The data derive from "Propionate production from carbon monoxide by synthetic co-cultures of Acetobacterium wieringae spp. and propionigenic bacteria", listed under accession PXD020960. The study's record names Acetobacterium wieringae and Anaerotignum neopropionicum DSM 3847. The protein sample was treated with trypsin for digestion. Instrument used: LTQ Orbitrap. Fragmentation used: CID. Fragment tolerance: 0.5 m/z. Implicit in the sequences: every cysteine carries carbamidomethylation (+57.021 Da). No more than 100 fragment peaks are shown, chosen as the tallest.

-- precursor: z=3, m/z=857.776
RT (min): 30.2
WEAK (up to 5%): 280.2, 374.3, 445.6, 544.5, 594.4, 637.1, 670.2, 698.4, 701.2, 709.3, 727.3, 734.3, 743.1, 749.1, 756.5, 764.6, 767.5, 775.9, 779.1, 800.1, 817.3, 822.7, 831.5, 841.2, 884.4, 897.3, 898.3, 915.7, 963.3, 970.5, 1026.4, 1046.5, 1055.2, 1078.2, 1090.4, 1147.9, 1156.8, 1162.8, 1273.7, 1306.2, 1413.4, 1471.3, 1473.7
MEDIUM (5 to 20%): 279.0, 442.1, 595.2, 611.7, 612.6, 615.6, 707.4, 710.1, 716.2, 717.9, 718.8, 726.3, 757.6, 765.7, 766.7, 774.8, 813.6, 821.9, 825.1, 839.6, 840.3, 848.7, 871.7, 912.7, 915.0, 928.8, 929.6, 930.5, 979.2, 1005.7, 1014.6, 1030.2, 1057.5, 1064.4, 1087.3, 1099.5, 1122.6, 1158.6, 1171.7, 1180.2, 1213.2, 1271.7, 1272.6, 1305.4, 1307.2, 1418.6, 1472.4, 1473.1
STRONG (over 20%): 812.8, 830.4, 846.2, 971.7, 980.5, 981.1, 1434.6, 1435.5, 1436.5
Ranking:
1. VLDANVMDPDKSQTQVNTAVANIK [0.99]
Elemental formula: C108H183N31O39S
Monoisotopic mass: 2570.3010 Da
Intensity explained: 37%
Cleavages seen: 16 of 23
Source protein: Ig domain-containing protein (FXB42_07885, A0A5D0WN88)
Position in protein: 657-680
Measured neutral mass: 2570.306 Da
Labelled peaks: 374.3 [y3]; 544.5 [y5]; 615.6 [y6]; 707.4 [b13 2+]; 716.2 [y7]; 757.6 [b14 2+]; 812.8 [b15-H2O 2+]; 821.9 [b15 2+]; 830.4 [y8]; 831.5 [y8 iso1]; 840.3 [b8-H2O]; 841.2 [b8-H2O iso1]; 848.7 [y16-H2O 2+]; 915.0 [y17 2+]; 928.8 [b17 2+]; 971.7 [y18-H2O 2+]; 979.2 [b18 2+]; 980.5 [y18 2+]; 1014.6 [b19 2+]; 1030.2 [y19 2+]; 1057.5 [y10]; 1064.4 [b20 2+]; 1087.3 [y20 2+]; 1099.5 [b21 2+]; 1122.6 [y21 2+]; 1158.6 [y11]; 1180.2 [y22 2+]; 1213.2 [b23 2+]